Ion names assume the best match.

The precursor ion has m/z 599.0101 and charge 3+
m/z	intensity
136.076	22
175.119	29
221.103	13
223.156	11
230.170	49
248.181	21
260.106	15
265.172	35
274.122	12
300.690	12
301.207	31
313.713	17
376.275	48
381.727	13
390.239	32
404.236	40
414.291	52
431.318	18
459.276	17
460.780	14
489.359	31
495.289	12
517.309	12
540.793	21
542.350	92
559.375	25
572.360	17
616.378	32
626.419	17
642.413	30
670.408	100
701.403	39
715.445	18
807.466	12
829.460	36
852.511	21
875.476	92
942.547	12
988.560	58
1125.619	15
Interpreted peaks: {"670.408": "b4", "542.350": "b3", "875.476": "y7", "988.560": "y8", "414.291": "b2", "230.170": "cleaved tag", "404.236": "b5 2+", "616.378": "y5", "301.207": "b1", "642.413": "a4", "175.119": "y1", "540.793": "b7 2+", "715.445": "y6", "1125.619": "y9", "260.106": "internal C[Carbamidomethyl]V", "460.780": "b6 2+", "517.309": "y4", "274.122": "internal LC[Carbamidomethyl]", "807.466": "b5"}
Sequences that fit: {"[TMT6plex]-ALQQHLC[Carbamidomethyl]VVQLTR": 0.99}
Mods: a TMT 6/10/11-plex tag on the N-terminus and carbamidomethylation on C7
Calculated monoisotopic mass: 1794.0137 Da
From protein: N-alpha-acetyltransferase 25, NatB auxiliary subunit (NAA25, Q14CX7)
Location: 410-422
Species: Homo sapiens
Precursor neutral mass: 1794.008 Da
Order taken from the database: Q10-T12
Likely also present: [TMT6plex]-TQLEQLPEHIK[TMT6plex]/3 at m/z 598.69, with y1 376.275, b2 459.276, y2 489.359, b3 572.360, y3 626.419, b4 701.403, b5 829.460, y5 852.511, b6 942.547

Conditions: Taxonomy: Homo sapiens. Sample conditions: material: lung tissue; clinical group: never-smoker lung adenocarcinoma without EGFR or ALK alteration; extract: tryptic peptides, high-pH reversed-phase fraction, global proteome; fraction: 13. Digestion was done with trypsin. Fragmentation by HCD; spectra measured on Q Exactive.